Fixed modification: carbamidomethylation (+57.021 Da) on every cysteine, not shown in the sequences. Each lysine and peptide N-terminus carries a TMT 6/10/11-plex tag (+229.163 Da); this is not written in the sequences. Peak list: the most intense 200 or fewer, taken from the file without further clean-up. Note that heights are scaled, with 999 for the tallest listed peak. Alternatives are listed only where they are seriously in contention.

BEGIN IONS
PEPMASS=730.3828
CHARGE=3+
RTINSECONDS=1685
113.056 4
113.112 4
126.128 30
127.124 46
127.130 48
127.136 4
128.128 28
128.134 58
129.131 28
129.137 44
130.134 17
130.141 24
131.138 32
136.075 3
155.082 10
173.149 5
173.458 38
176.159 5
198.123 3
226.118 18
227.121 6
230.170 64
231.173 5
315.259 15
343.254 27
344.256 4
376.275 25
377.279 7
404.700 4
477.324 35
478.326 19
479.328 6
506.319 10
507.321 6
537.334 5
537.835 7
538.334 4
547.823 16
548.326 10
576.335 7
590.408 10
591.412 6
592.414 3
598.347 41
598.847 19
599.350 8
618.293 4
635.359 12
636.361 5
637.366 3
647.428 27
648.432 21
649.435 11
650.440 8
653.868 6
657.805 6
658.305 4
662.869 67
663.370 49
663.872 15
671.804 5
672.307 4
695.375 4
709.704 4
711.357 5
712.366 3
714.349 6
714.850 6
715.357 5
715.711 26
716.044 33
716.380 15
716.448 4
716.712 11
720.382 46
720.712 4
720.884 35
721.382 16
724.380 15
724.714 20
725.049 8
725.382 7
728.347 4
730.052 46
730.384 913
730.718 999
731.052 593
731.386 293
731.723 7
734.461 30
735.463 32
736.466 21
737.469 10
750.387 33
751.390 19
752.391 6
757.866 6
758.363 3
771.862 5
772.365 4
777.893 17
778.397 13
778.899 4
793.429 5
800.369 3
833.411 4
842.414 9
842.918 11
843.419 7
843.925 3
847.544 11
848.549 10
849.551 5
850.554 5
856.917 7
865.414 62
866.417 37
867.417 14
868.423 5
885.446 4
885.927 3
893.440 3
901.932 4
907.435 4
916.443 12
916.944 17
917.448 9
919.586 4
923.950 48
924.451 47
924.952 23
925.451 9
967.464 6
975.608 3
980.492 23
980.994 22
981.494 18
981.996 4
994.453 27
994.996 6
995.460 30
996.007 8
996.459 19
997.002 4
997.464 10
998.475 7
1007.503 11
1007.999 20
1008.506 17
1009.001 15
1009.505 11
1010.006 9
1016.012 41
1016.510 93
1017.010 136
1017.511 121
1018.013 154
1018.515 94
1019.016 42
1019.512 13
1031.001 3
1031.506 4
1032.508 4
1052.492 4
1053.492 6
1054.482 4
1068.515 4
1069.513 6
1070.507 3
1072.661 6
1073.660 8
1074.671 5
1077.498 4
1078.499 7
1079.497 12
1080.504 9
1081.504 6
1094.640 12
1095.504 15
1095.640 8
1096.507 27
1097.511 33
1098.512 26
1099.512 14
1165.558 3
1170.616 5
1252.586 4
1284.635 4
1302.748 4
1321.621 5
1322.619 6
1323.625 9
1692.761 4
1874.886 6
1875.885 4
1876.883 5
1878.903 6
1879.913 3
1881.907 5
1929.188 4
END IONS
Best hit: none found
Measured neutral mass: 2188.127 Da

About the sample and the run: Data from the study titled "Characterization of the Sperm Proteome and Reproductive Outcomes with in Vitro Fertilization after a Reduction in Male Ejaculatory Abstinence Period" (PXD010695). The sample comes from Homo sapiens. Experimental condition: material: sperm from semen; clinical group: normal. Digestion of the proteins employed trypsin. The instrument in this experiment was Orbitrap Fusion; ions were fragmented by HCD.